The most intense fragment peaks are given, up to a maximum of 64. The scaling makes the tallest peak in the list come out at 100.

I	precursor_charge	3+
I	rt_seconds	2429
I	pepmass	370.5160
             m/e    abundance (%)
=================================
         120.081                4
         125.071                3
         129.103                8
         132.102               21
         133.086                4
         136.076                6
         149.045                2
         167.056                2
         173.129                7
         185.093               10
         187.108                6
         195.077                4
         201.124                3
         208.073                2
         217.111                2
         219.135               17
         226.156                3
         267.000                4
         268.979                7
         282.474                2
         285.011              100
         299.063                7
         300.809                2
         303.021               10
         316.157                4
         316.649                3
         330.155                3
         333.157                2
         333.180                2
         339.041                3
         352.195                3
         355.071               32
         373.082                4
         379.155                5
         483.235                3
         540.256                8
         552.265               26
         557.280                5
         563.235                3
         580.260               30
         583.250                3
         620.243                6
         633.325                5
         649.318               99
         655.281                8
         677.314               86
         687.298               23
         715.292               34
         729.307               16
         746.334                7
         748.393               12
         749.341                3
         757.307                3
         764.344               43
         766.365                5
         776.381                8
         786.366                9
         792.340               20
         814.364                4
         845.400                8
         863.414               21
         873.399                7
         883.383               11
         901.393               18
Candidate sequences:
#1 DPNRDGHVSL | 90%
Calculated mass: 1108.5261 Da
Precursor mass error: +0.0 ppm
Matched intensity: 16%
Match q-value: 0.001
Source protein: Spectrin alpha chain, non-erythrocytic 1 (SPTAN1, Q13813)
Taxon: Homo sapiens
Measured neutral mass: 1108.526 Da
Interpreted peaks: 764.344 (a7); 132.102 (y1); 792.340 (b7); 219.135 (y2); 185.093 (a2); 655.281 (b6); 873.399 (b8-18); 195.077 (b2-18); 201.124 (y2-18); 483.235 (b4)

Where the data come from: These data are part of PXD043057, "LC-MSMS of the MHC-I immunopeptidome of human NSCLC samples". The sample was sourced from Homo sapiens. The sample: material: lung tumor tissue; clinical group: non-small cell lung carcinoma; extract: MHC class I immunoprecipitation (W6/32), eluted peptides. Digestion enzyme: none used. MS/MS acquired on orbitrap.